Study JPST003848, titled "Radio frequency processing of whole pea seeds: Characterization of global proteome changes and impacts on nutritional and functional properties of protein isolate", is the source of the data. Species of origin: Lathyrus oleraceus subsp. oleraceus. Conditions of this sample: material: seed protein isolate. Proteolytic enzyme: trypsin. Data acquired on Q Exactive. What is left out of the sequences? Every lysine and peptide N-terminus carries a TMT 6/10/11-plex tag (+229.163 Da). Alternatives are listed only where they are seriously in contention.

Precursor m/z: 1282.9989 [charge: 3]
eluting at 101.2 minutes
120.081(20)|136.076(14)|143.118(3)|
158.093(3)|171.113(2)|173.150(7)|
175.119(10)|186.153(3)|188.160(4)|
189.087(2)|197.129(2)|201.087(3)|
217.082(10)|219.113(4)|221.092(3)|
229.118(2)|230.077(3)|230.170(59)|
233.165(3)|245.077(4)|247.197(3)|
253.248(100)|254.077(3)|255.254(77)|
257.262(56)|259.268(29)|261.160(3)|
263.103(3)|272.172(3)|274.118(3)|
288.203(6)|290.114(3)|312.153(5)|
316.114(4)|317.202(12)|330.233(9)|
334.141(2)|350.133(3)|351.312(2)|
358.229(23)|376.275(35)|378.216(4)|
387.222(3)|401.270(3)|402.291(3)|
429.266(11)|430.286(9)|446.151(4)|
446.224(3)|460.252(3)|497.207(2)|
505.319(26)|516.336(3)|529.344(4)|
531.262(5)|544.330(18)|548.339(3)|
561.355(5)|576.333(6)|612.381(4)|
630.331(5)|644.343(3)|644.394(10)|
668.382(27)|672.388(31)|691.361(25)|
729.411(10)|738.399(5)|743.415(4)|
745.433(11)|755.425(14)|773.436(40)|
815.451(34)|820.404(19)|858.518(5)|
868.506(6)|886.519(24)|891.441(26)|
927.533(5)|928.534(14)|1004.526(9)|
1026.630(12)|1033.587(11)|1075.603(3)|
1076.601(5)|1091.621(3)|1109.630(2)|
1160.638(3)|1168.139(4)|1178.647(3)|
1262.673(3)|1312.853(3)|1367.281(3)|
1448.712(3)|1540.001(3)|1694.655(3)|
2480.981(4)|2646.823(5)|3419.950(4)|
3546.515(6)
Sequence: QAFDEAISELDTLNEESYKDSTLIM[Oxidation]QLLR
Confidence in the match: 0.90
Formula: C162[13C]8H274N38[15N]2O58S | Calculated monoisotopic mass: 3845.9650 Da | Explained intensity: 26% | Protein: 14-3-3 domain-containing protein (KIW84_057614, A0A9D4X6D3) | Observed mass: 3845.975 Da | Order not shown by the fragments: S8-D11, T12-M25, Q26-L27
Fragment matches: y1 = 175.119, y2 = 288.203, y4 = 529.344, b1 = 358.229, b2 = 429.266, b3 = 576.333, b4 = 691.361, b5 = 820.404, b6 = 891.441, b7 = 1004.526, b11 = 1448.712, y1-17 = 158.093, y5-64 = 612.381, y9-64 = 1026.630, a1 = 330.233, a2 = 401.270, a3 = 548.339, int DEA = 316.114, int AFD = 334.141, imm F = 120.081, imm Y = 136.076, whole tag = 230.170